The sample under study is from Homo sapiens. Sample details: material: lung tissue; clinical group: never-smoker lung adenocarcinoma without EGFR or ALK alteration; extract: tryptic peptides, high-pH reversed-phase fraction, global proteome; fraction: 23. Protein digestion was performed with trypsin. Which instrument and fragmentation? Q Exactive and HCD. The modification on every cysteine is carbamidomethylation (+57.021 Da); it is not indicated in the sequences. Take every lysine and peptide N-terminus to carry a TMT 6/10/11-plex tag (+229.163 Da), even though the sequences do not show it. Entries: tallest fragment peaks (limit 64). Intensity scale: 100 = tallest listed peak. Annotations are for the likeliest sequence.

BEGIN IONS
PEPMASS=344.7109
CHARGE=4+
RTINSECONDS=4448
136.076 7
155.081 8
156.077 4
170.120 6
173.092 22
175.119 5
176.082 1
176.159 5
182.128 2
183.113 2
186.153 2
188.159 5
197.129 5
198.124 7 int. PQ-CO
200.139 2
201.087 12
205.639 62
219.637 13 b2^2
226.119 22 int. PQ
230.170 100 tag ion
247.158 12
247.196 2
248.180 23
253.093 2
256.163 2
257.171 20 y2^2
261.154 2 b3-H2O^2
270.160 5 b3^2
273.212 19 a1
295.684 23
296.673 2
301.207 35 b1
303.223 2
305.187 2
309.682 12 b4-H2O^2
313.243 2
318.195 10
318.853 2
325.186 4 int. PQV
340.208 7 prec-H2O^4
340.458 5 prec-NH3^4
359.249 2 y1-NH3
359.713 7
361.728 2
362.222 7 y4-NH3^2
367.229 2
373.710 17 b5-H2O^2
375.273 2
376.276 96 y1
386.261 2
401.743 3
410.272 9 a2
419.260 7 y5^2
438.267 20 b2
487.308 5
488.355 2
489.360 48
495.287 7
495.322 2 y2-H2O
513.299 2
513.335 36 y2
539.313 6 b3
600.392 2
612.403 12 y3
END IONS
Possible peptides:
  AHTPQVHK (99%)
Modified residues: only the fixed ones | Elemental formula: C56[13C]8H104N16[15N]2O15 | Theoretical neutral mass: 1374.8138 Da | Mass error: +0.5 ppm | Explained intensity: 59% | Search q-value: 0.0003 | Protein: Large ribosomal subunit protein uL30m (MRPL30, Q8TCC3) | Location: 94-101 | Organism: Homo sapiens | Observed mass: 1374.814 Da | Residues whose order the peaks leave open: P4-Q5